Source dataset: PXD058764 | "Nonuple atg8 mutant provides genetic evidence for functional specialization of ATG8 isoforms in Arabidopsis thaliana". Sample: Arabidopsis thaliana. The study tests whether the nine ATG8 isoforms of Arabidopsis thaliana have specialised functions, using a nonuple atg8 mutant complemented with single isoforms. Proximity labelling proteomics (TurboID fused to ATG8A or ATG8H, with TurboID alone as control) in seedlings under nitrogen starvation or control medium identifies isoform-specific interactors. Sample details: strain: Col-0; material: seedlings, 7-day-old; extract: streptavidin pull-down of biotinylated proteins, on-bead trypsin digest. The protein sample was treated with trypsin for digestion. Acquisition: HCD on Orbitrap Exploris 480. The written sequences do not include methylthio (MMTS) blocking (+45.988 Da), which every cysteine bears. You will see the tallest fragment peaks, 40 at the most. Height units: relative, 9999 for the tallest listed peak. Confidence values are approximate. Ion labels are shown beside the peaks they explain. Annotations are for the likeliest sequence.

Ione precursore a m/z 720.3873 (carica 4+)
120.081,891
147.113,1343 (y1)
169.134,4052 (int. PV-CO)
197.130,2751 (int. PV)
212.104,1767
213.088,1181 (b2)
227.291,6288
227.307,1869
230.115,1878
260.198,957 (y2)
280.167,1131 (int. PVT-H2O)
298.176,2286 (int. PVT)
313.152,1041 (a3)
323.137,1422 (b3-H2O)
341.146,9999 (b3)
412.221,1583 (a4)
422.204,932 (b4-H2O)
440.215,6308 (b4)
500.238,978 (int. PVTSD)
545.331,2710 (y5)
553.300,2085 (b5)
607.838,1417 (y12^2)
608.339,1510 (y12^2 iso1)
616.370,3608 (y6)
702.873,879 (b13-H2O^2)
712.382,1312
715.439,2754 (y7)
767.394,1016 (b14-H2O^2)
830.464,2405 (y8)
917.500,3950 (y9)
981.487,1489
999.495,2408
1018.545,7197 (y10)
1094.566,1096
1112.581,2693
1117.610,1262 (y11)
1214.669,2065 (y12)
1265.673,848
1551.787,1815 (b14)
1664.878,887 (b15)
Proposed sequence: [Delta:H(2)C(2)]-EGQVIGYLHQLGTELPVTSDVAGEVLK 0.90
Precursor mass error: +2.7 ppm; Bond coverage: 15 of 26; Order not shown by the fragments: E1-G2, G6-E14, G23-V25